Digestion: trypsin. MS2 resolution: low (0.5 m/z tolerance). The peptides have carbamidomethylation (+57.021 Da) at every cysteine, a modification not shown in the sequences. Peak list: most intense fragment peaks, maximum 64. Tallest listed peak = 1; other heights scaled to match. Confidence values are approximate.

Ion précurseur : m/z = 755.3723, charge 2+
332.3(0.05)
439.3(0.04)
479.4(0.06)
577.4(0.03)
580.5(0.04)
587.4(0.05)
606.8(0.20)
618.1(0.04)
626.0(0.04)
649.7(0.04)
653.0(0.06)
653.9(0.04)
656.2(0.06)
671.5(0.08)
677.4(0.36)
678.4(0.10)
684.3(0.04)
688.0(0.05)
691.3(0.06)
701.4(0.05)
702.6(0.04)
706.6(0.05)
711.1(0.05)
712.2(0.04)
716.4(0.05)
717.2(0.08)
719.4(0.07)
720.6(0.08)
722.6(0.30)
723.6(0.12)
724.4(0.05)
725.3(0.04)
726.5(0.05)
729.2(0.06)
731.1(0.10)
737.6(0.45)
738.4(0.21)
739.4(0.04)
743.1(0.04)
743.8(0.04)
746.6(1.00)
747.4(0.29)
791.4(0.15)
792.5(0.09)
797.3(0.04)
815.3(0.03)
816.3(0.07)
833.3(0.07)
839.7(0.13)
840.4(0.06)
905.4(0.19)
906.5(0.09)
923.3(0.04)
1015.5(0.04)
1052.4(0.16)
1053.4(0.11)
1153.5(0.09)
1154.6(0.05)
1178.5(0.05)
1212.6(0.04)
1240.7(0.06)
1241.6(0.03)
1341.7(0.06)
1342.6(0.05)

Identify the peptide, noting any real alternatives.
PATSTFNNPTFGQK
Reliability: 0.99
Close rivals: none found

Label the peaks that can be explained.
332.3 -> y3, 479.4 -> y4, 587.4 -> b6-H2O, 671.5 -> y12++, 677.4 -> y6, 678.4 -> y6 M+1, 701.4 -> b7-H2O, 719.4 -> b7, 746.6 -> parent-H2O++, 791.4 -> y7, 792.5 -> y7 M+1, 815.3 -> b8-H2O, 816.3 -> b8-NH3, 833.3 -> b8, 905.4 -> y8, 906.5 -> y8 M+1, 1052.4 -> y9, 1053.4 -> y9 M+1, 1153.5 -> y10, 1154.6 -> y10 M+1, 1178.5 -> b11, 1240.7 -> y11, 1241.6 -> y11 M+1, 1341.7 -> y12, 1342.6 -> y12 M+1

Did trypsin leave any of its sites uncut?
No, none.

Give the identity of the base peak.
m/z 746.6 = parent-H2O++; the whole peptide after loss of water.